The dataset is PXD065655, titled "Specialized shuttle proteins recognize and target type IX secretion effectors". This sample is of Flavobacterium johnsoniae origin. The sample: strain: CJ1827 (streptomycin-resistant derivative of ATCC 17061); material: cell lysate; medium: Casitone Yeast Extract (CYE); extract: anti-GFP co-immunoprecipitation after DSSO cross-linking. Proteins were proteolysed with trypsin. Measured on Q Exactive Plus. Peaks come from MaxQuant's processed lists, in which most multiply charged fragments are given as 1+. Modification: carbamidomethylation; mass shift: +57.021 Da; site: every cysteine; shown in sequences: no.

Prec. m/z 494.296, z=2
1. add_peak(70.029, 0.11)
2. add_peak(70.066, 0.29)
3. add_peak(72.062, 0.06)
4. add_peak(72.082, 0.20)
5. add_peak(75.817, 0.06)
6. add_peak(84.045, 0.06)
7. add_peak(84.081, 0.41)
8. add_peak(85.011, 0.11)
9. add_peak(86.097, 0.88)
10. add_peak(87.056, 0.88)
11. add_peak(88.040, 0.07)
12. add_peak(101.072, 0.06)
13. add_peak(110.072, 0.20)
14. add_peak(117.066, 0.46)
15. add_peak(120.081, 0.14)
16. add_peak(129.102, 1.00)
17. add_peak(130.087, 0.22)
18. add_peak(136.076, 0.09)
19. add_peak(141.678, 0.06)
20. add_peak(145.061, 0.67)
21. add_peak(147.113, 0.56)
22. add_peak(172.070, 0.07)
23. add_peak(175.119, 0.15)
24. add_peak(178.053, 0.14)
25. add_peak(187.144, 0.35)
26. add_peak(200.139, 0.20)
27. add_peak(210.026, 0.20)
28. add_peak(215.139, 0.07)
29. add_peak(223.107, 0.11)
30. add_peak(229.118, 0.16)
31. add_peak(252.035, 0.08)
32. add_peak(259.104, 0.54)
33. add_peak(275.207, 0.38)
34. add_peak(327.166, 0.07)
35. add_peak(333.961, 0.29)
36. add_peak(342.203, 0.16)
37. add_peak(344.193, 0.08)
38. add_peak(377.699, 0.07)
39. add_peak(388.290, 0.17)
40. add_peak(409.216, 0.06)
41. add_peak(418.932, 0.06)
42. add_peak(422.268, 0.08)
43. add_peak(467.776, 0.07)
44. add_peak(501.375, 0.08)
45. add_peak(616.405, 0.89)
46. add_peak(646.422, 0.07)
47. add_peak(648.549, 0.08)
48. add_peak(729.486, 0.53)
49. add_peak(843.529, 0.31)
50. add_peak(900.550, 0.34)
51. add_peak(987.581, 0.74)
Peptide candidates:
1) SGNIDLLKK, probability 99%
PTMs: none | Molecular formula: C43H78N12O14 | Explained intensity: 73% | Protein: Ankyrin (Fjoh_4067, A5FCJ6) | Protein positions: 204-212 | Taxon: Flavobacterium johnsoniae | Measured neutral mass: 986.577 Da | Residues whose order the peaks leave open: none
Peak assignments:
  147.113 y(1)
  275.207 y(2)
  388.290 y(3)
  501.375 y(4)
  616.405 y(5)
  729.486 y(6)
  843.529 y(7)
  422.268 y(7)^2+
  900.550 y(8)
  145.061 b(2)
  259.104 b(3)
  129.102 y(1)-H2O
  130.087 y(1)-NH3
  117.066 a(2)
  987.581 precursor
  172.070 GN internal
  229.118 ID internal
  342.203 IDL internal
  84.081 immonium K-NH3
  86.097 immonium L/I
  87.056 immonium N
  88.040 immonium D